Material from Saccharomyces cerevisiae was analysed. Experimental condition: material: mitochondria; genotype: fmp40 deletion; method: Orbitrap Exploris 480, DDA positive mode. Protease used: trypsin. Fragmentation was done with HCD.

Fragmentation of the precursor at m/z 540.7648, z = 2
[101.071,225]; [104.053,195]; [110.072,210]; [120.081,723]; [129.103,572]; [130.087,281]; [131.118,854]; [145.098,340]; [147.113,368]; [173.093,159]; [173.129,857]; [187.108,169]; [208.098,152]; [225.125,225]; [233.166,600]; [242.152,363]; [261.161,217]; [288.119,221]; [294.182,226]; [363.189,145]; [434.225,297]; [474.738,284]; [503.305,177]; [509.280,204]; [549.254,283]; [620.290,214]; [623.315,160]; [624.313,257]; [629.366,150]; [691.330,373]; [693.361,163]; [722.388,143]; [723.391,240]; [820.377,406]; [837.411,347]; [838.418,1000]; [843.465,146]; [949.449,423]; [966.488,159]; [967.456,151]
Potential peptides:
- LFEAAN[Deamidated]ASEK (confident, 99%)
Chemical formula: C47H73N11O18; Calculated monoisotopic mass: 1079.5135 Da; Intensity explained: 37%; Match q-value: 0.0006; Protein match: Large ribosomal subunit protein mL40 (MRPL28, P36527); Residues: 112-121; Precursor neutral mass: 1079.515 Da
Annotation: 120.081 (Imm-F); 129.103 (y1-H2O); 130.087 (y1-NH3); 147.113 (y1); 233.166 (a2); 261.161 (b2); 288.119 (int. ASE); 363.189 (y3); 434.225 (y4); 549.254 (y5); 620.290 (y6); 691.330 (y7); 820.377 (y8)